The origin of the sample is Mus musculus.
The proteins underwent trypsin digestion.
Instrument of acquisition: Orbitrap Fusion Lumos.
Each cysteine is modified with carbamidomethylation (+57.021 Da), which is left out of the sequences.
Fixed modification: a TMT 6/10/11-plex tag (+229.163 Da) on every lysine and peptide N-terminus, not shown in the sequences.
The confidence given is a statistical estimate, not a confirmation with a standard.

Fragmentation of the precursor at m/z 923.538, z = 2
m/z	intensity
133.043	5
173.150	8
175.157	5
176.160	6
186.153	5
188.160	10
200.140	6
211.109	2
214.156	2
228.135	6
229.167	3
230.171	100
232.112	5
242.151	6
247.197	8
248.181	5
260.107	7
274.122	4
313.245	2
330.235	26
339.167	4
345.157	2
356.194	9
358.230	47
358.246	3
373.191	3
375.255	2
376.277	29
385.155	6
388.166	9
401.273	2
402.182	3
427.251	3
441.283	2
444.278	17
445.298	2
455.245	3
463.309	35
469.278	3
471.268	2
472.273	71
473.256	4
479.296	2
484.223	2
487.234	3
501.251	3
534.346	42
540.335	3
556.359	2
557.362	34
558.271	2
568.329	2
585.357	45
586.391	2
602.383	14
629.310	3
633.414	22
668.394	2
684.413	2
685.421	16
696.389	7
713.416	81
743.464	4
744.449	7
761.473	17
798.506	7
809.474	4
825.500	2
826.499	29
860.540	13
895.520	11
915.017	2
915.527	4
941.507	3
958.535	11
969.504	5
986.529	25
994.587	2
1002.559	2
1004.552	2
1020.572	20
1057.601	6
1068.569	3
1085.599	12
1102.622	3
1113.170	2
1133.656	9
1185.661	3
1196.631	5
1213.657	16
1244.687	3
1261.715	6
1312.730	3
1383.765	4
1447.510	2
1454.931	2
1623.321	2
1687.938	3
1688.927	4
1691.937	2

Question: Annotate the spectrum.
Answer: y1 +K (376.277) | y2 +S (463.309) | y3 +A (534.346) | y4 +V (633.414) | y5 +Q (761.473) | y6 +V (860.540) | y7 +C (1020.572) | y8 +I (1133.656) | y9 +Q (1261.715) | b1 +Q (358.230) | b2 +N (472.273) | b3 +L (585.357) | b4 +Q (713.416) | b5 +I (826.499) | b6 +C (986.529) | b7 +V (1085.599) | b8 +Q (1213.657) | b9 +V (1312.730) | b10 +A (1383.765) | y2-H2O (445.298) | y5-H2O (743.464) | y5-NH3 (744.449) | y7-H2O (1002.559) | y9-NH3 (1244.687) | b2-NH3 (455.245) | b3-NH3 (568.329) | b4-NH3 (696.389) | b5-NH3 (809.474) | b6-NH3 (969.504) | b7-NH3 (1068.569) | b8-NH3 (1196.631) | a1 (330.235) | a2 (444.278) | a3 (557.362) | a4 (685.421) | a5 (798.506) | a6 (958.535) | a7 (1057.601) | a8 (1185.661) | p-NH3 2+ (915.017) | int(NL-CO) (200.140) | int(LQ-CO) (214.156) | int(NL) (228.135) | int(CV-CO) (232.112) | int(LQ) (242.151) | int(CV) (260.107) | int(IC) (274.122) | int(NLQ) (356.194) | int(ICV) (373.191) | int(CVQ) (388.166) | int(QIC) (402.182) | int(NLQI) (469.278) | int(CVQV) (487.234) | int(QICV) (501.251) | imm(C(cam)) (133.043) | tag ion (230.171)

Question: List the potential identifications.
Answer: {"QNLQICVQVASK": "99%"}

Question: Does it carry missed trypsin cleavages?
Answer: Missed cleavages: none.